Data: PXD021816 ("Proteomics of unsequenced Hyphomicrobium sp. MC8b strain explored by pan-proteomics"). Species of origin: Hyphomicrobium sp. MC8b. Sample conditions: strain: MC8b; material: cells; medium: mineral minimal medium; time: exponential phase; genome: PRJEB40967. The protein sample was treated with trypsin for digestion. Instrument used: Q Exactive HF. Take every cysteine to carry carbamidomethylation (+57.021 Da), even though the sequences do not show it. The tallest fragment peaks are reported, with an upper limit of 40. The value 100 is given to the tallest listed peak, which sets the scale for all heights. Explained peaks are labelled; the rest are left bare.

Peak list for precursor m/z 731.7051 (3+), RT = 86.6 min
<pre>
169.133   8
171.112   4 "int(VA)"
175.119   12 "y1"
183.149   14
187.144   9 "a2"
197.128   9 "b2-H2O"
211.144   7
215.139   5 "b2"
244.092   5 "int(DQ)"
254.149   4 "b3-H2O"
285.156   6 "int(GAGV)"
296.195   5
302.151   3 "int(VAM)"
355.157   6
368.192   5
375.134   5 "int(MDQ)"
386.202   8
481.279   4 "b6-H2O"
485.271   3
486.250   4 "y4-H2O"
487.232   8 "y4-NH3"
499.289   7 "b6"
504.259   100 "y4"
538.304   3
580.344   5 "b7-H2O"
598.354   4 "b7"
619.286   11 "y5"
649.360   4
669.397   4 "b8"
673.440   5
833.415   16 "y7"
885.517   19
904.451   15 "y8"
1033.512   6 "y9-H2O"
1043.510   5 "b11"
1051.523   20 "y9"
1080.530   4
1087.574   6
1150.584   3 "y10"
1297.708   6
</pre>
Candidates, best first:
- ITGAGVVAMDQVFATLDPTMR (very high)
Mods: none; Elemental formula: C95H157N25O30S2; Precursor mass error: -1.6 ppm; Bond coverage: 11 of 20; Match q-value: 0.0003; Observed mass: 2192.093 Da; Residues whose order the peaks leave open: I1-T2, G3-V6, M9-Q11, T15-L16, P18-M20